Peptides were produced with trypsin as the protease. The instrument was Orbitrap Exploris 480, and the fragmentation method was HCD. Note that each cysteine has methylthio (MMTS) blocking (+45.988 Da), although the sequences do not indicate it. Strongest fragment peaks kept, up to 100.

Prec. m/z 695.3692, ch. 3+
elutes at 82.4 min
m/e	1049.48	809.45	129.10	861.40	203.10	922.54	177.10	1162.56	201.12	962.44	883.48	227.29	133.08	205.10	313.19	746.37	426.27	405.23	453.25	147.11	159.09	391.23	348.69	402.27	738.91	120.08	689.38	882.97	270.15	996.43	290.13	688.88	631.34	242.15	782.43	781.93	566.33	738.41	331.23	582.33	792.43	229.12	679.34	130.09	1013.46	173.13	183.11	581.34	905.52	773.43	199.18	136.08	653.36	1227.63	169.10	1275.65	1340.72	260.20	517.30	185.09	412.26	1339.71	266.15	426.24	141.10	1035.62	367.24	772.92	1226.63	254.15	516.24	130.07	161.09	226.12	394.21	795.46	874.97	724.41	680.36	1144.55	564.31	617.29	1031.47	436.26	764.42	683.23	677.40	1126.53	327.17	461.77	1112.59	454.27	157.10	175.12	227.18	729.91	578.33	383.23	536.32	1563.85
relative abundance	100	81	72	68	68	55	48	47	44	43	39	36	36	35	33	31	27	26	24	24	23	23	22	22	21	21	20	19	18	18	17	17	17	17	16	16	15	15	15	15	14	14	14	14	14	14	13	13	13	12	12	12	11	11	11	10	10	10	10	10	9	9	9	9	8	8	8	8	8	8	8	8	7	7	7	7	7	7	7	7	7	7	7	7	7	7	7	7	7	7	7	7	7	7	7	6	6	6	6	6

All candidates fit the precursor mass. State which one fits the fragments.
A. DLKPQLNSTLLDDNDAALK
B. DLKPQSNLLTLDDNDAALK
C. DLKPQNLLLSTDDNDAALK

Option C: DLKPQNLLLSTDDNDAALK.

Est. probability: 99%
Ion assignments:
m/z 1049.48: y10
m/z 809.45: b7
m/z 129.10: y1-H2O
m/z 861.40: y8
m/z 922.54: b8
m/z 1162.56: y11
m/z 201.12: a2
m/z 962.44: y9
m/z 746.37: y7
m/z 426.27: a4
m/z 405.23: b7^2
m/z 453.25: PQNL internal
m/z 147.11: y1
m/z 348.69: b6^2
m/z 402.27: y4
m/z 631.34: y6
m/z 566.33: PQNLL internal
m/z 331.23: y3
m/z 582.33: b5
m/z 792.43: b7-NH3
m/z 229.12: b2
m/z 679.34: b6-NH3
m/z 130.09: y1-NH3
m/z 905.52: b8-NH3
m/z 199.18: LL-CO internal
m/z 1275.65: y12
m/z 260.20: y2
m/z 517.30: y5
m/z 1035.62: b9
m/z 516.24: y10-H2O^2
m/z 226.12: PQ internal
m/z 1144.55: y11-H2O
m/z 564.31: b5-H2O
m/z 1031.47: y10-H2O
m/z 436.26: b4-H2O
m/z 461.77: b8^2
m/z 454.27: b4
m/z 227.18: LL internal